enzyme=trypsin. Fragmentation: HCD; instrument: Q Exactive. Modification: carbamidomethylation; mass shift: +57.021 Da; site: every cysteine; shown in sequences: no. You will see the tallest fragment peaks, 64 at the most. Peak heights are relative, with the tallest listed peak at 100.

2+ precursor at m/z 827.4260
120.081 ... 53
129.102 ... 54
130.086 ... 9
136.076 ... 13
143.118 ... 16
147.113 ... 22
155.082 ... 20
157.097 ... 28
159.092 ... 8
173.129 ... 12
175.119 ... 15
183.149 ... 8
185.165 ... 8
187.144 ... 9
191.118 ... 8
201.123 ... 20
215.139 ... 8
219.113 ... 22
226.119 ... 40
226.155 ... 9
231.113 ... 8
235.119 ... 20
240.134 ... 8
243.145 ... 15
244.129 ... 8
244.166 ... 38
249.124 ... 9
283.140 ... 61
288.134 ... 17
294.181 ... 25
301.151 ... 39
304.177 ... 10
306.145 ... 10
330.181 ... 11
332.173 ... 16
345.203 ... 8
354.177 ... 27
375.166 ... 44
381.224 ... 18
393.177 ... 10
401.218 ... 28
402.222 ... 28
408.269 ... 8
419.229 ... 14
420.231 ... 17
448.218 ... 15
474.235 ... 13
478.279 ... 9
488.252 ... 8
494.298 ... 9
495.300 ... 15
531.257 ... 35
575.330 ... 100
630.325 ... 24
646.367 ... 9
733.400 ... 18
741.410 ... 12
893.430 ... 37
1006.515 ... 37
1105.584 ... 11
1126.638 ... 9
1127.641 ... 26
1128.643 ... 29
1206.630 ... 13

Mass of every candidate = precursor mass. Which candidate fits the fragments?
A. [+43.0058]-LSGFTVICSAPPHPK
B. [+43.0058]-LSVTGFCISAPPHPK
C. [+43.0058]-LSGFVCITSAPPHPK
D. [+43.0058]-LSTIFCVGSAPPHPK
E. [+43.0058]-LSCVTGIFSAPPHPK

A, namely [+43.0058]-LSGFTVICSAPPHPK.

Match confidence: 90%
Fragment ions: [(575.330, "y_5"), (283.140, "b_3-H2O"), (129.102, "a_1"), (120.081, "imm. F"), (226.119, "b_2-H2O"), (301.151, "b_3"), (244.166, "y_2"), (893.430, "y_8"), (1006.515, "y_9"), (531.257, "b_5-H2O"), (157.097, "b_1"), (630.325, "b_6-H2O"), (147.113, "y_1"), (235.119, "int(PH)"), (201.123, "int(TV)"), (381.224, "y_3"), (733.400, "y_7"), (288.134, "int(GFT-H2O)"), (332.173, "int(PPH)"), (448.218, "b_4"), (1206.630, "y_11"), (474.235, "int(TVIC)"), (173.129, "int(TV-CO)"), (1105.584, "y_10"), (393.177, "int(SGFT)"), (306.145, "int(GFT)"), (130.086, "y_1-NH3"), (646.367, "y_6"), (226.155, "y_2-H2O"), (249.124, "int(FT)"), (478.279, "y_4"), (244.129, "b_2"), (231.113, "int(FT-H2O)")]